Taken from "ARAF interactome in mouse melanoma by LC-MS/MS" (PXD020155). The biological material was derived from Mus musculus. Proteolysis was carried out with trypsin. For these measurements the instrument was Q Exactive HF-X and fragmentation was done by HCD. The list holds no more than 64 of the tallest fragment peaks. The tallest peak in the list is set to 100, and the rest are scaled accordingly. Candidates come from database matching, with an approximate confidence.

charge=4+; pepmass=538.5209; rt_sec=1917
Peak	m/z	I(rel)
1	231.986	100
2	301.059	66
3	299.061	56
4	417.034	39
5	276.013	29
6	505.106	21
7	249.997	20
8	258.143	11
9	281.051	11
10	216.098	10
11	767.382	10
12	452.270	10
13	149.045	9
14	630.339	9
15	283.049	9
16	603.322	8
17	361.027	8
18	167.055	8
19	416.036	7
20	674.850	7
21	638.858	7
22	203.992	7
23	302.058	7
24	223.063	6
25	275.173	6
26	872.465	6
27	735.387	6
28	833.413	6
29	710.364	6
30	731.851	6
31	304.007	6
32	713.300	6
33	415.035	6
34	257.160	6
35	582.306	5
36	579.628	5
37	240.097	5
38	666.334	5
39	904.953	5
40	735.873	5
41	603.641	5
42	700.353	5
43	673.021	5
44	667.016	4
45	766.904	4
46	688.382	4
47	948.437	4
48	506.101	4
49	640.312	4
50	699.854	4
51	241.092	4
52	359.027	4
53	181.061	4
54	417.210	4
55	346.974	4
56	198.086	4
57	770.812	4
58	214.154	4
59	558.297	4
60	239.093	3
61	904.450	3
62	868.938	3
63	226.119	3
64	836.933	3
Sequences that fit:
#1 GASQAGM(ox)LAPGTRRDIYDQK | 90%
Molecular formula: C89H147N29O31S
Calculated monoisotopic mass: 2150.0539 Da
Explained intensity: 12%
Source protein: Calponin-3 (Cnn3, Q9DAW9)
Position in protein: 213-232
Protein's organism: Mus musculus
Precursor neutral mass: 2150.054 Da
Annotation:
| m/z | ion |
|---|---|
| 198.09 | b3-H2O |
| 216.10 | b3 |
| 257.16 | y2-H2O |
| 258.14 | y2-NH3 |
| 275.17 | y2 |
| 579.63 | y15+++ |
| 666.33 | y5 |
| 674.85 | y11++ |
| 710.36 | y12++ |
| 766.90 | y13++ |
| 836.93 | y15-CH4SO++ |
| 868.94 | y15++ |
| 904.45 | y16++ |
| 904.95 | y16++ 13C |